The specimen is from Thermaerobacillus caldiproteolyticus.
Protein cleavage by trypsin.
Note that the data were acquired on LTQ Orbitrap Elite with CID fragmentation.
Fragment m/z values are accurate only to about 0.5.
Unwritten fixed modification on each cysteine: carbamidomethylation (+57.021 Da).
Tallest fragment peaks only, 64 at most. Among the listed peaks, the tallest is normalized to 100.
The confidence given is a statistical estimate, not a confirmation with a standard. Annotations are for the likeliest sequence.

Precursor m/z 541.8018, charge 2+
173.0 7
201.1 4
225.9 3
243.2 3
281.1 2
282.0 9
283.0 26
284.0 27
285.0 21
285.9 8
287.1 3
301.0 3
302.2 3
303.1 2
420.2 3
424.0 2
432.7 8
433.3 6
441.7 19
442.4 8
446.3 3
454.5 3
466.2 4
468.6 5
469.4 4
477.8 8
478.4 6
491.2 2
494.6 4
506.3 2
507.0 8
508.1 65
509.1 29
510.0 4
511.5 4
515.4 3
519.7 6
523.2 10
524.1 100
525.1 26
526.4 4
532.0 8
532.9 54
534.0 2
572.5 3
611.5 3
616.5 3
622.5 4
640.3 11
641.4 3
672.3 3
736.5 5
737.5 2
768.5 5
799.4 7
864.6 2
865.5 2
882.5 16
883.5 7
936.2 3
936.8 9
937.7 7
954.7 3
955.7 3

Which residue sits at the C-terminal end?
Lysine (K).

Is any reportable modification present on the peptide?
No reportable modification.

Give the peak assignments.
201.1 b2
284.0 y2
441.7 y7^2+
532.9 precursor-H2O^2+
640.3 y5
641.4 y5 iso1
799.4 b7
865.5 y7-NH3
882.5 y7
883.5 y7 iso1

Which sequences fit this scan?
TVNKENLHK, near certain